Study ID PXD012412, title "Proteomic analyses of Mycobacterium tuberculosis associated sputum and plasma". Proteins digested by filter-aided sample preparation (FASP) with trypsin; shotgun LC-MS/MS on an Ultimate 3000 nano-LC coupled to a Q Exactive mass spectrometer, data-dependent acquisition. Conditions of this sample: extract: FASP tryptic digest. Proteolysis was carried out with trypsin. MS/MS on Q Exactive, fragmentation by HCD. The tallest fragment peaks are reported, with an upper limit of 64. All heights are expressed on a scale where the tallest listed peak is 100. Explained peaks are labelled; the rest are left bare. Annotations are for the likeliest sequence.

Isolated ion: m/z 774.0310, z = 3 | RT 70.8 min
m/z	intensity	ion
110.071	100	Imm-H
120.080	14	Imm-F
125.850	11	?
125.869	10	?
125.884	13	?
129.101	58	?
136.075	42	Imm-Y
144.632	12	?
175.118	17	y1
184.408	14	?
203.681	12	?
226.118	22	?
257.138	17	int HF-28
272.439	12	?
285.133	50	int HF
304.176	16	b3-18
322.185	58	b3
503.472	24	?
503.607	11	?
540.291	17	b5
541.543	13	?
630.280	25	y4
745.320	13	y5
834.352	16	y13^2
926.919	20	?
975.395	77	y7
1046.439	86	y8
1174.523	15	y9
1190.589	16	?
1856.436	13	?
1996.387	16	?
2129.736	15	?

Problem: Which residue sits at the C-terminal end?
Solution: R, arginine.

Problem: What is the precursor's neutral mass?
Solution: 2319.071 Da, the result of (m/z minus 1.00728) times 3.

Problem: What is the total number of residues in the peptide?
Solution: 19 residues in total.

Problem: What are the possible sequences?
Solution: ALHFAISEYNKATEDEYYR (firm, 99%)